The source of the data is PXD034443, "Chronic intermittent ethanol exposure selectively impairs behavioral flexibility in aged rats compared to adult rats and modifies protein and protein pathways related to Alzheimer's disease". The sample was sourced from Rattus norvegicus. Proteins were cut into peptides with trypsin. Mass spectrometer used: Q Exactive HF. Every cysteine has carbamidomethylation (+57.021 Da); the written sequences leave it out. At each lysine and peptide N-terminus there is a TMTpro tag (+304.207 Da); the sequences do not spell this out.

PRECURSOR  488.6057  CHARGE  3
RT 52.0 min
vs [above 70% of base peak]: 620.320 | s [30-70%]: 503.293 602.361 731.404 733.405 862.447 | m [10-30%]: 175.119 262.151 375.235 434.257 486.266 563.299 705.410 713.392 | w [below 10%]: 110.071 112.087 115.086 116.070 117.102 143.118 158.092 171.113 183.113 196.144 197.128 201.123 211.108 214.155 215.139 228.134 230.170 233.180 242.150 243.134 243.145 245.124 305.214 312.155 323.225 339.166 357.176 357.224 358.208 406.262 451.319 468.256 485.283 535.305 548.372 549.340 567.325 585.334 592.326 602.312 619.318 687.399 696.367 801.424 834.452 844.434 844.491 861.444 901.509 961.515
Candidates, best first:
#1 EEGLEVQISR	99%
Mods: only the fixed ones
Bonds covered: 9 of 9
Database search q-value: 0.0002
From protein: N-terminal EF-hand calcium-binding protein 2 (Necab2, F1LQY6)
Taxon: Rattus norvegicus
Measured neutral mass: 1462.795 Da
Residues the ladder does not order: none
Labelled peaks: y1 at 175.119; y2 at 262.151; y3 at 375.235; y4 at 503.293; y5 at 602.361; y6 at 731.404; y7 at 844.491; y8 at 901.509; b1 at 434.257; b2 at 563.299; b3 at 620.320; b4 at 733.405; b5 at 862.447; b6 at 961.515; y1-NH3 at 158.092; y2-NH3 at 245.124; y3-H2O at 357.224; y3-NH3 at 358.208; y4-H2O at 485.283; y4-NH3 at 486.266; y4-H2O²⁺ at 243.145; y5-NH3 at 585.334; y6-H2O at 713.392; b3-H2O at 602.312; b5-H2O at 844.434; a1 at 406.262; a2 at 535.305; a3 at 592.326; a4 at 705.410; a5 at 834.452; internal-GL-CO at 143.118; internal-GL at 171.113; internal-IS-H2O at 183.113; internal-IS at 201.123; internal-QI-CO at 214.155; internal-LE-CO at 215.139; internal-VQ at 228.134; internal-QI at 242.150; internal-LE at 243.134; internal-EVQ-H2O at 339.166; internal-EVQ at 357.176; imm(R-NH3) at 112.087; intact tag at 305.214